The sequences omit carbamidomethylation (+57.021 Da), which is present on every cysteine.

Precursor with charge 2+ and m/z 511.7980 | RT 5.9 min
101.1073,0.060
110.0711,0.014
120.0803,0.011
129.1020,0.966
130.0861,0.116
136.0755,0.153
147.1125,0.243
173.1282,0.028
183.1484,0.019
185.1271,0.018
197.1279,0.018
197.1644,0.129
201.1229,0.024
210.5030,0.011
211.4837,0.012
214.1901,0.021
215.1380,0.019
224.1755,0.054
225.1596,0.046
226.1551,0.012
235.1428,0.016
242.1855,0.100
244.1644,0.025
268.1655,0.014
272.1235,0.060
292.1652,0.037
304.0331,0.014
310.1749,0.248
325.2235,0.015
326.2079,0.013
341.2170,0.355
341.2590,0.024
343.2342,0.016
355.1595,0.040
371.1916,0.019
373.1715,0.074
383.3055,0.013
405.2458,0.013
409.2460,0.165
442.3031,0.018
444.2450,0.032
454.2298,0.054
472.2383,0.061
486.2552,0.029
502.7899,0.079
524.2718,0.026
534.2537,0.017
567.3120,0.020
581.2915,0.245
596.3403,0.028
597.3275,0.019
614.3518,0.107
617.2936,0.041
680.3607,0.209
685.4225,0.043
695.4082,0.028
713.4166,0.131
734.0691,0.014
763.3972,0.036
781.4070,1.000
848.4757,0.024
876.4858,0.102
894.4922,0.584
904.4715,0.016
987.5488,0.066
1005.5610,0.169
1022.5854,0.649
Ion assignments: 147.1125 y1 | 310.1749 y2 | 409.2460 y3 | 524.2718 y4 | 581.2915 y5 | 680.3607 y6 | 781.4070 y7 | 894.4922 y8 | 242.1855 b2 | 343.2342 b3 | 442.3031 b4 | 614.3518 b6 | 713.4166 b7 | 876.4858 b8 | 129.1020 y1-H2O | 130.0861 y1-NH3 | 292.1652 y2-H2O | 763.3972 y7-H2O | 224.1755 b2-H2O | 225.1596 b2-NH3 | 325.2235 b3-H2O | 326.2079 b3-NH3 | 596.3403 b6-H2O | 597.3275 b6-NH3 | 695.4082 b7-H2O | 101.1073 a1 | 214.1901 a2 | 685.4225 a7 | 502.7899 parent-H2O²⁺ | 1022.5854 parent | 173.1282 TV-CO internal | 197.1279 LT-H2O internal | 201.1229 TV internal | 215.1380 LT internal | 272.1235 VGD internal | 371.1916 VGDV internal | 373.1715 TVGD internal | 136.0755 Imm-Y
Peptide: KLTVGDVYK
Posterior probability: 0.99
Modifications: none
Explained intensity: 82%
Bonds covered: 8 of 8
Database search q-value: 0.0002

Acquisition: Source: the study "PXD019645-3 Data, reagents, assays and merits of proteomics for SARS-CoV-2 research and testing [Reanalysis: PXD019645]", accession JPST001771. Conditions of this sample: material: cells. Proteolysis was carried out with trypsin. Run on Orbitrap Fusion Lumos.